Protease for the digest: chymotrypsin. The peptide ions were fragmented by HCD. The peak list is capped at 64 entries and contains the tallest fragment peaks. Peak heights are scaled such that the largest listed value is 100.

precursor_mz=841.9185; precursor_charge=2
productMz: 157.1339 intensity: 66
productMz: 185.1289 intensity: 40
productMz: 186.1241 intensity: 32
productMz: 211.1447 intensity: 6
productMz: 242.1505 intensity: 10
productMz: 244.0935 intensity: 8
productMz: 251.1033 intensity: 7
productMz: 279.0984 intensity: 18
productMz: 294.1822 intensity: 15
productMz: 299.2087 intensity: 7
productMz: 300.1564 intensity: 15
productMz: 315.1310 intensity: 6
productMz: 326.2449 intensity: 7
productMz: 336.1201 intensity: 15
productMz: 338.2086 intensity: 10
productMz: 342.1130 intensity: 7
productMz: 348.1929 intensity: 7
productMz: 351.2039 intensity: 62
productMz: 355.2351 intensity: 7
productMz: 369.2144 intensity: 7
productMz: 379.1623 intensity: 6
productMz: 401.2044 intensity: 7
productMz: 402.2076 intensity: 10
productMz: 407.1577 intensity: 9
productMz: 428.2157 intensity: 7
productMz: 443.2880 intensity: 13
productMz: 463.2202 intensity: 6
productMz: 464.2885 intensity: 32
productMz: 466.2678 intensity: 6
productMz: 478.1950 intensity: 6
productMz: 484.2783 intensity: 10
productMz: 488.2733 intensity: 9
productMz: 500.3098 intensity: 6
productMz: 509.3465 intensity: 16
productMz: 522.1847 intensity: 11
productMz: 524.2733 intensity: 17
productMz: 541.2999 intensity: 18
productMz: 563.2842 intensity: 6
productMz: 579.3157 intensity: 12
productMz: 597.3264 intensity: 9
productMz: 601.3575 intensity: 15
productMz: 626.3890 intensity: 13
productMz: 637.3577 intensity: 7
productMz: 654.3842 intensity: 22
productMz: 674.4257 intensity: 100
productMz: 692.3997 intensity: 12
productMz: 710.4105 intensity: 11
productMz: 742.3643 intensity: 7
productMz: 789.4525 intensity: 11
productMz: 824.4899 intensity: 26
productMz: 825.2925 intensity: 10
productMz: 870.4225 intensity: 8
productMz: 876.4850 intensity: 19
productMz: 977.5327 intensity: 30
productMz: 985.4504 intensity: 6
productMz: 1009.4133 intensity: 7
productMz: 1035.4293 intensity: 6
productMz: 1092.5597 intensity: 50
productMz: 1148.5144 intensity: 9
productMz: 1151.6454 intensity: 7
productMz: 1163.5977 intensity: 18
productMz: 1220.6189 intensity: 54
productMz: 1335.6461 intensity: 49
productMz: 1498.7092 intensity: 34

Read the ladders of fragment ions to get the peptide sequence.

Precursor (2+) at m/z 841.9185: neutral mass 1681.822 Da.

y series, C-terminal residue first, counted from water plus a proton (19.018):
y2 294.1822: +275.1644 = a gap consistent with F + K
y3 351.2039: +57.0217 = G
y4 464.2885: +113.0846 = L/I
y6 674.4257: +210.1372 = a gap consistent with L/I + P
y7 789.4525: +115.0268 = D
y8 876.4850: +87.0325 = S
y9 977.5327: +101.0477 = T
y10 1092.5597: +115.0270 = a gap consistent with D
y11 1163.5977: +71.0380 = A
y12 1220.6189: +57.0212 = G
y13 1335.6461: +115.0272 = D
y14 1498.7092: +163.0631 = Y
Last y -> MH+ (whole peptide): 184.12 = a gap consistent with A + L/I

For the b series, read from the N-terminus and start from a proton (1.007):
b2 185.1289: +184.1216 = a gap consistent with A + L/I
b3 348.1929: +163.0640 = Y
b4 463.2202: +115.0273 = D
b 1009.4133: +546.1931 = a stretch of undetermined residues

Putting the steps together: <gap 184.1216>YDGA<gap 115.0270>TSD<gap 210.1372>LG<gap 275.1644>. This is not a full sequence. L stands for leucine or isoleucine, which have the same mass.

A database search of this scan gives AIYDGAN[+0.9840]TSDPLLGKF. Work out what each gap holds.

Gap 184.1216 -> AI (184.121)
Gap 115.0270 -> N[+0.9840] (115.027)
Gap 210.1372 -> PL (210.137)
Gap 275.1644 -> KF (275.163)
Peptide mass: 1681.820 Da (calculated).

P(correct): 0.99
Assignments: 157.1339 (a2), 185.1289 (b2), 186.1241 (int. GK), 211.1447 (int. PL), 244.0935 (int. DGA), 251.1033 (int. YD-CO), 279.0984 (int. YD), 294.1822 (y2), 299.2087 (int. LGK), 336.1201 (int. YDG), 348.1929 (b3), 351.2039 (y3), 407.1577 (int. YDGA), 463.2202 (b4), 464.2885 (y4), 509.3465 (int. PLLGK), 674.4257 (y6), 789.4525 (y7), 876.4850 (y8), 977.5327 (y9), 1009.4133 (b10), 1092.5597 (y10), 1163.5977 (y11), 1220.6189 (y12), 1335.6461 (y13), 1498.7092 (y14)